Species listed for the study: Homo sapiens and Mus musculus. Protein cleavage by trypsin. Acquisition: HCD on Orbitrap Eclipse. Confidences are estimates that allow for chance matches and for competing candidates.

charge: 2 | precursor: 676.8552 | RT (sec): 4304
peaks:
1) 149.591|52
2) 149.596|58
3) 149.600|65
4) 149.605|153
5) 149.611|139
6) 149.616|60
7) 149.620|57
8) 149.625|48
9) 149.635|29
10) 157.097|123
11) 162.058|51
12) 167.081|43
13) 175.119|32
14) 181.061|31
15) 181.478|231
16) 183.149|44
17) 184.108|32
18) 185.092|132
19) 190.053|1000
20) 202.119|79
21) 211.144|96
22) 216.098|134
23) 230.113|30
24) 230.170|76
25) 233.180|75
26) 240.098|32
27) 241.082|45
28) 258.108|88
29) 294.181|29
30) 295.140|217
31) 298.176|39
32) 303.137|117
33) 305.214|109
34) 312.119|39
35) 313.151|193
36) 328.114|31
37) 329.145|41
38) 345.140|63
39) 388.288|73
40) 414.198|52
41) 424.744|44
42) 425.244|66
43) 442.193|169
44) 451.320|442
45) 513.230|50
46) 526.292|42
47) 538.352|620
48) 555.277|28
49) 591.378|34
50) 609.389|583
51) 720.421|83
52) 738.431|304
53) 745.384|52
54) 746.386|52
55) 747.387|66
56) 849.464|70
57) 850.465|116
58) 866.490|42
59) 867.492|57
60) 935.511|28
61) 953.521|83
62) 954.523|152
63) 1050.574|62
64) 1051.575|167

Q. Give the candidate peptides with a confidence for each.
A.
1) [+42.0106]-M[+15.9949]LPSQEASK[+304.2071] [almost certain]

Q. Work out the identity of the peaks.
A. 157.10 int PS-CO, 162.06 a1+, 167.08 int PS-H2O, 183.15 int LP-CO, 185.09 int PS, 190.05 b1+, 211.14 int LP, 216.10 int SQ, 230.11 int QE-CO, 240.10 int QE-H2O, 258.11 int QE, 295.14 int PSQ-H2O, 298.18 int LPS, 303.14 b2+, 305.21 intact tag, 313.15 int PSQ, 329.15 int QEA, 345.14 int SQE, 424.74 y5-H2O++, 442.19 int PSQE, 451.32 y1+, 513.23 int PSQEA, 538.35 y2+, 591.38 y3-H2O+, 609.39 y3+, 720.42 y4-H2O+, 738.43 y4+, 849.46 y5-NH3+, 866.49 y5+, 935.51 y6-H2O+, 953.52 y6+, 1050.57 y7+

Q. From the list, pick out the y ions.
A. y1, y2, y3, y4, y5, y6 and y7.

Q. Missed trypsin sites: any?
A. No missed sites.

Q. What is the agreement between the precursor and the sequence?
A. Calculated m/z: 676.8562; error: -1.4 ppm.